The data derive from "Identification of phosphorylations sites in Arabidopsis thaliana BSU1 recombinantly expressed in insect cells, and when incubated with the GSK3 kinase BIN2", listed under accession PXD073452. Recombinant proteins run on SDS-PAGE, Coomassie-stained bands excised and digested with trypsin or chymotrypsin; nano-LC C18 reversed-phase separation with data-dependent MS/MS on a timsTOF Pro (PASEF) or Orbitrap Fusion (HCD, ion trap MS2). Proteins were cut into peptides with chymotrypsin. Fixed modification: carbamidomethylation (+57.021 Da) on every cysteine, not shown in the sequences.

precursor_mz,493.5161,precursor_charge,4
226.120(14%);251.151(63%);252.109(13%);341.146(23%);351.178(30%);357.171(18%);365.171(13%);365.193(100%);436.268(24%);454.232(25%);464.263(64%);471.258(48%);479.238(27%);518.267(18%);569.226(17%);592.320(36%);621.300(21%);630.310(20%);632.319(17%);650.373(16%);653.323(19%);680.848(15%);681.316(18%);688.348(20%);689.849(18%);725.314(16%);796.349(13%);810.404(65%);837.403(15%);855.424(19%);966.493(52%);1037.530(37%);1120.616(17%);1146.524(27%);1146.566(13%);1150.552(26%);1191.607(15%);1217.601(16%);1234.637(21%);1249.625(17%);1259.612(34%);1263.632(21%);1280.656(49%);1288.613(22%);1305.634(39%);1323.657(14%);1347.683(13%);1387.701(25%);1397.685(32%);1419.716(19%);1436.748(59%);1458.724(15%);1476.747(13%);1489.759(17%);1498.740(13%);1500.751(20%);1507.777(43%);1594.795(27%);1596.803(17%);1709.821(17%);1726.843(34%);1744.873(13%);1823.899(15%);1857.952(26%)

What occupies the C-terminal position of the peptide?
L/I (leucine or isoleucine).

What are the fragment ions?
226.12 internal-PQ
251.15 b2
252.11 internal-HN
351.18 internal-HNV
365.19 b3
436.27 a4
454.23 y4-NH3
464.26 b4
471.26 y4
518.27 b5-NH3
569.23 internal-CHRD
592.32 b6
621.30 b11-H2O 2+
630.31 b11 2+
632.32 y10-NH3 2+
1120.62 y9
1259.61 b11
1263.63 y10-NH3
1280.66 y10
1419.72 y12-NH3
1436.75 y12
1489.76 y13-H2O
1507.78 y13
1857.95 y16

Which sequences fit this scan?
IHNVAGVCHRDLKPQNL
P(correct): 99%

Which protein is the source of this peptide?
Shaggy-related protein kinase eta (ASK7, Q39011), residues 155 to 171; it is shared, with other genes numbering 3.

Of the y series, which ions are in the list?
y4, y9, y10, y12, y13 and y16.